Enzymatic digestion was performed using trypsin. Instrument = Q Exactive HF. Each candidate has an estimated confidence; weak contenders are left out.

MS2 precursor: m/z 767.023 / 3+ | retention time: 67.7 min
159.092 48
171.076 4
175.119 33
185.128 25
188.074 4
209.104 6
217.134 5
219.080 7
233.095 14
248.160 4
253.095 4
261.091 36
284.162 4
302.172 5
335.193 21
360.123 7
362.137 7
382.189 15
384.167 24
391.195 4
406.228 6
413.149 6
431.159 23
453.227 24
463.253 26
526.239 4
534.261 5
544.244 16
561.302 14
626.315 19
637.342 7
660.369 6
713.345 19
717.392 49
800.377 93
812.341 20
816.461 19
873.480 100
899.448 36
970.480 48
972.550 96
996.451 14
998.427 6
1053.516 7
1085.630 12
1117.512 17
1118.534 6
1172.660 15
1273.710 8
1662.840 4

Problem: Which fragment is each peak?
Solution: 248.160: y2+ +TK; 335.193: y3+ +S; 406.228: y4+ +A; 463.253: y5+ +G; 626.315: y6+ +Y; 713.345: y7+ +S; 800.377: y8+ +S; 899.448: y9+ +V; 970.480: y10+ +A; 1117.512: y11+ +M[+15.9949]; 185.128: b2+ +AL; 637.342: b6+; 996.451: b9+ +PM[+15.9949]D; 159.092: y3-H2O++; 1053.516: y11-CH4SO+; 1118.534: b10-CH4SO+; 360.123: internal PM[+15.9949]D; 382.189: internal PFH; 431.159: internal APM[+15.9949]D

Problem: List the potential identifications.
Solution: ALPFHAPM[+15.9949]DWM[+15.9949]AVSSYGASTK, 99%
Probable second peptide in the scan: METSIVGVGVGITDR (2+), giving 175.119: y1+; 261.091: b2+; 362.137: b3+; 391.195: y3+; 561.302: y5+; 660.369: y6+; 717.392: y7+; 816.461: y8+; 873.480: y9+; 972.550: y10+; 1085.630: y11+; 1172.660: y12+; 1273.710: y13+